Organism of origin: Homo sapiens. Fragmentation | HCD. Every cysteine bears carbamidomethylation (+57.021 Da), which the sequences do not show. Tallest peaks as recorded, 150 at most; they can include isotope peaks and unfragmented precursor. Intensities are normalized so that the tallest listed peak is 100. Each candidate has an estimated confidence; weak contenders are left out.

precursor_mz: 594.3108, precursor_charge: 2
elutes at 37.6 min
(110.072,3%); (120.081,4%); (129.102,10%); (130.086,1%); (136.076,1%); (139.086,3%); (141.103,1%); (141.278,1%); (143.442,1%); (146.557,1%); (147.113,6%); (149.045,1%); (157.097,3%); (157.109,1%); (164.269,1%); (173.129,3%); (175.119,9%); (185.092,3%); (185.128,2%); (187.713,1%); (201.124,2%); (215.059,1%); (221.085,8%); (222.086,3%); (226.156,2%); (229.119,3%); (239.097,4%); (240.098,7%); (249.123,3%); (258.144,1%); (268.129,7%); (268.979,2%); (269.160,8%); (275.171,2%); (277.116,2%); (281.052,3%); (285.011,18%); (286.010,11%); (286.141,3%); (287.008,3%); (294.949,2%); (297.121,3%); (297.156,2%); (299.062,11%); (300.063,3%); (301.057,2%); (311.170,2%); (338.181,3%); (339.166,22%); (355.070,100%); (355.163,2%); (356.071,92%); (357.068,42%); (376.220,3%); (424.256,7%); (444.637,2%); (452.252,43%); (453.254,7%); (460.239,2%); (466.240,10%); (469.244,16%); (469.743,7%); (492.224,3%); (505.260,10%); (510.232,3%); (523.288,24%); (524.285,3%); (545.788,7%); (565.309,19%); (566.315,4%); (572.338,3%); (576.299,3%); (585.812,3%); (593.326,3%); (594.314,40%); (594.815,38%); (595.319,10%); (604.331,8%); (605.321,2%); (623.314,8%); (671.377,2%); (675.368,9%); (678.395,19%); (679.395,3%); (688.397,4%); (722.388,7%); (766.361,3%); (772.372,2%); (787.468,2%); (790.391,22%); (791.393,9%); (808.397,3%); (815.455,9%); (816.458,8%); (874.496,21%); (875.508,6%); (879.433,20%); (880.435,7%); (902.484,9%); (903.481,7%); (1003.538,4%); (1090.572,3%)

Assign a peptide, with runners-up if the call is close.
PSTSHLVQYR
Est. probability: 99%

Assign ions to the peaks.
110.072 H immonium, 136.076 Y immonium, 157.097 a2+, 157.109 y1-H2O+, 175.119 y1+, 185.092 b2+, 258.144 a3+, 268.129 b3-H2O+, 286.141 b3+, 338.181 y2+, 355.163 b4-H2O+, 466.240 y3+, 492.224 b5-H2O+, 510.232 b5+, 545.788 y9++, 565.309 y4+, 566.315 y4+ isotope, 594.314 p++, 594.815 p++ isotope, 595.319 a6+, 623.314 b6+, 678.395 y5+, 679.395 y5+ isotope, 722.388 b7+, 815.455 y6+, 816.458 y6+ isotope, 902.484 y7+, 1003.538 y8+, 1090.572 y9+
Looks chimeric with: VAHGALSDGAIDAVETQK (3+), giving 147.113 y1+, 275.171 y2+, 376.220 y3+, 505.260 y4+, 604.331 y5+, 675.368 y6+, 790.391 y7+, 808.397 b9+, 879.433 b10+, 903.481 y8+